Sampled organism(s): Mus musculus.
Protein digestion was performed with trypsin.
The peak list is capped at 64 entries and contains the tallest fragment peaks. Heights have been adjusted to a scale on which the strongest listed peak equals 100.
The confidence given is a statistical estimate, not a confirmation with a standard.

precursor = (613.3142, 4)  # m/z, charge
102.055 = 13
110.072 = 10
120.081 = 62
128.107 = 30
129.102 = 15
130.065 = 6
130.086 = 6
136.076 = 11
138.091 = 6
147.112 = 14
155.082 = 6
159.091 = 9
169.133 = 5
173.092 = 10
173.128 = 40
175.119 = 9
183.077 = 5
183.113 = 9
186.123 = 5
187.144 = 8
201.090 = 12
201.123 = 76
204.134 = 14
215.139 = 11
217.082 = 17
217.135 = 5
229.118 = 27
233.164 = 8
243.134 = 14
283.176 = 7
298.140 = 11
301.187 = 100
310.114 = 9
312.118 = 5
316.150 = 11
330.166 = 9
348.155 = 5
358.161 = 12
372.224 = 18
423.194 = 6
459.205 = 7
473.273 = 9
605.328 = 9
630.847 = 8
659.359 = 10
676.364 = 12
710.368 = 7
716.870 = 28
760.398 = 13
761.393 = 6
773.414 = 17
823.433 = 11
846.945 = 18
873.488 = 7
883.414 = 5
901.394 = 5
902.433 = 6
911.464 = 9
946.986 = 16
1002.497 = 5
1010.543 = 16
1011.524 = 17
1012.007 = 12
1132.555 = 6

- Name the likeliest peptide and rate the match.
  VTDLEAEFIGDHIHLTWTAPGK
Chance of being right: 99%

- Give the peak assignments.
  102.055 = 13 imm. E
110.072 = 10 imm. H
120.081 = 62 imm. F
128.107 = 30 unassigned
129.102 = 15 y1-H2O
130.065 = 6 unassigned
130.086 = 6 y1-NH3
136.076 = 11 unassigned
138.091 = 6 unassigned
147.112 = 14 y1
155.082 = 6 internal-PG
159.091 = 9 imm. W
169.133 = 5 unassigned
173.092 = 10 internal-TA
173.128 = 40 a2
175.119 = 9 unassigned
183.077 = 5 unassigned
183.113 = 9 b2-H2O
186.123 = 5 y2-H2O
187.144 = 8 internal-LT-CO
201.090 = 12 unassigned
201.123 = 76 b2
204.134 = 14 y2
215.139 = 11 internal-LT
217.082 = 17 internal-TD
217.135 = 5 unassigned
229.118 = 27 internal-DL
233.164 = 8 unassigned
243.134 = 14 internal-LE
283.176 = 7 y3-H2O
298.140 = 11 b3-H2O
301.187 = 100 y3
310.114 = 9 internal-GDH
312.118 = 5 unassigned
316.150 = 11 b3
330.166 = 9 internal-TDL
348.155 = 5 internal-AEF
358.161 = 12 internal-DLE
372.224 = 18 y4
423.194 = 6 unassigned
459.205 = 7 internal-TDLE
473.273 = 9 y5
605.328 = 9 unassigned
630.847 = 8 y11²⁺
659.359 = 10 unassigned
676.364 = 12 unassigned
710.368 = 7 unassigned
716.870 = 28 y13²⁺
760.398 = 13 y7
761.393 = 6 unassigned
773.414 = 17 y14²⁺
823.433 = 11 unassigned
846.945 = 18 y15²⁺
873.488 = 7 y8
883.414 = 5 unassigned
901.394 = 5 unassigned
902.433 = 6 unassigned
911.464 = 9 y16²⁺
946.986 = 16 y17²⁺
1002.497 = 5 y18-H2O²⁺
1010.543 = 16 y9
1011.524 = 17 unassigned
1012.007 = 12 unassigned
1132.555 = 6 unassigned
Likely interfering peptide: QETQDALDIFASETLR, 3+, precursor 612.97. Ions: y1 175.12, y5 605.33, y6 676.36, y7 823.43, b8 901.39